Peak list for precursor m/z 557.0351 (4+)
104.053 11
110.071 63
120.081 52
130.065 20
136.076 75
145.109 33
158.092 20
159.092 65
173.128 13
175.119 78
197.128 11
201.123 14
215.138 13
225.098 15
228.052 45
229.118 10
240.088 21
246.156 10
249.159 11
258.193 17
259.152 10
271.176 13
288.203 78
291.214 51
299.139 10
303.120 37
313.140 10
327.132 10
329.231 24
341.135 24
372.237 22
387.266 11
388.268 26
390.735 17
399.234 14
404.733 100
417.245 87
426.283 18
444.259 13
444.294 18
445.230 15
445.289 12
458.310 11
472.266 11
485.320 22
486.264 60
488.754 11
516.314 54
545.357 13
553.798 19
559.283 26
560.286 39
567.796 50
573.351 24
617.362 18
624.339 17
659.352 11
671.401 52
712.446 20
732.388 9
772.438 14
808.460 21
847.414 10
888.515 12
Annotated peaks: y1 (175.12); y2 (288.20); y3 (417.25); y4 (516.31); y5 (617.36); y6 (732.39); y7 (847.41); b2 (445.23); b4 (671.40); b5 (808.46); b5²⁺ (404.73); b6²⁺ (486.26); b7²⁺ (567.80); b8²⁺ (624.34); y1-NH3 (158.09); y2-NH3 (271.18); y3-H2O (399.23); int TV-CO (173.13); int TV (201.12); int VE (229.12); int YY-CO (299.14); int YY (327.13); imm. M (104.05); imm. H (110.07); imm. Y (136.08); tag ion (145.11)
Best candidate: [iTRAQ4plex]-HYIIHYYLMDDTVEIR (confidence 0.99)
Modified residues: an iTRAQ 4-plex tag on the N-terminus; Formula: C100[13C]3H153N24[15N]O28S; Theoretical neutral mass: 2224.1109 Da; Precursor error: +0.2 ppm; Bonds covered: 13 of 15; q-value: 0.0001; Organism: Mus musculus; Precursor neutral mass: 2224.111 Da; Residues the ladder does not order: H1-Y2

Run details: Taxon: Mus musculus. Recorded for this sample: material: sperm; itraq mix: Cmtm4 knockout and wild type. Cleaved with trypsin. Source instrument: Q Exactive.